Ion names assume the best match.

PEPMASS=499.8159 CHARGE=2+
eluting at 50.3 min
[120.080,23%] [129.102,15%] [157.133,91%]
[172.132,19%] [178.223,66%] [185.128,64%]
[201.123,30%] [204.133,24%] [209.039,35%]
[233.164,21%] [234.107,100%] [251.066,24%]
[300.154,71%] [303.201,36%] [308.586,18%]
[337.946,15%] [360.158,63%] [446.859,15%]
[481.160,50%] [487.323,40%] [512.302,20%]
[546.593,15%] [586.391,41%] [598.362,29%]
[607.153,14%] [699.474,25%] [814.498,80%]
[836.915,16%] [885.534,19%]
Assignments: y1-H2O = 129.102, a2 = 157.133, b2 = 185.128, y2 = 204.133, b3 = 300.154, y3 = 303.201, y5 = 487.323, b5 = 512.302, y6 = 586.391, y7 = 699.474, y8 = 814.498, y9 = 885.534
Peptide: LADLVALVGK
Match probability: 99%
Runners-up: none
PTMs: none
Chemical formula: C46H83N11O13
Calculated mass: 997.6172 Da
Precursor error: +0.1 ppm
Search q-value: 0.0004
Protein's organism: Mycolicibacterium smegmatis
Neutral mass: 997.617 Da
Order not fixed by the main ion series: A6-L7, G9-K10

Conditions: This sample is of Mycolicibacterium smegmatis origin. Conditions of this sample: material: cells; genotype: CarD-FLAG; treatment: anhydrotetracycline induction; dose: 1 ng/mL anhydrotetracycline; time: exponential phase (6 h); medium: Middlebrook 7H9 with 0.2% glycerol and 0.05% Tween 80; extract: anti-FLAG immunoprecipitation eluate. Protease: trypsin. MS/MS on Orbitrap Fusion Lumos, fragmentation by HCD.